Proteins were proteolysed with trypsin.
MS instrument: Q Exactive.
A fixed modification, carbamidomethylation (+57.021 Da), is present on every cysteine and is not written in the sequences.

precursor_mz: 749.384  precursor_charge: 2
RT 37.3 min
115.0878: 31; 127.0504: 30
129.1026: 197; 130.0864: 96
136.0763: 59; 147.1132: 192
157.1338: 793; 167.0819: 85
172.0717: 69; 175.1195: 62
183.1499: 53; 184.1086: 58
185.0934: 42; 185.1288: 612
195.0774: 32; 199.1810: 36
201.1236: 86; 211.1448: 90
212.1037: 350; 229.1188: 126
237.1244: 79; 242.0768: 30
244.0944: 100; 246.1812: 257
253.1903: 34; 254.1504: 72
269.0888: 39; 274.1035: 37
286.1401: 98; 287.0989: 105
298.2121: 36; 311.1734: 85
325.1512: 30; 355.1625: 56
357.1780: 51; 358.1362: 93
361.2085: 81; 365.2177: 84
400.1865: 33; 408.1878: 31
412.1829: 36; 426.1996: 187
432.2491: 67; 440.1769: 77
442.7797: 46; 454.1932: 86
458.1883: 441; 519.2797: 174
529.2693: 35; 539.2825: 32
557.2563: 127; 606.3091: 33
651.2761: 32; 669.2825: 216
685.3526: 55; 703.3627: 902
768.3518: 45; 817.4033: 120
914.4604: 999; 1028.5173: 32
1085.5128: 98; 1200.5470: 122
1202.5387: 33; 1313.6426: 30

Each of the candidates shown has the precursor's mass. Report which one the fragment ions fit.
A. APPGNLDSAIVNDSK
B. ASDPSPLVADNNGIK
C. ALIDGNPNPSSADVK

It's C: ALIDGNPNPSSADVK. Matched b and y fragment ions: 1 for A, 3 for B and 15 for C.

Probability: 99%
Assignments: 129.1026 is y1-H2O | 130.0864 is y1-NH3 | 147.1132 is y1 | 157.1338 is a2 | 167.0819 is int. PS-H2O | 172.0717 is int. GN | 184.1086 is int. NP-CO | 185.0934 is int. PS | 185.1288 is b2 | 201.1236 is int. ID-CO | 212.1037 is int. NP | 229.1188 is int. ID | 246.1812 is y2 | 274.1035 is int. SAD | 286.1401 is int. IDG | 287.0989 is int. DGN | 298.2121 is b3 | 361.2085 is y3 | 432.2491 is y4 | 458.1883 is int. PSSAD | 519.2797 is y5 | 557.2563 is int. PSSADV | 606.3091 is y6 | 685.3526 is y7-H2O | 703.3627 is y7 | 817.4033 is y8 | 914.4604 is y9 | 1028.5173 is y10 | 1085.5128 is y11 | 1200.5470 is y12 | 1313.6426 is y13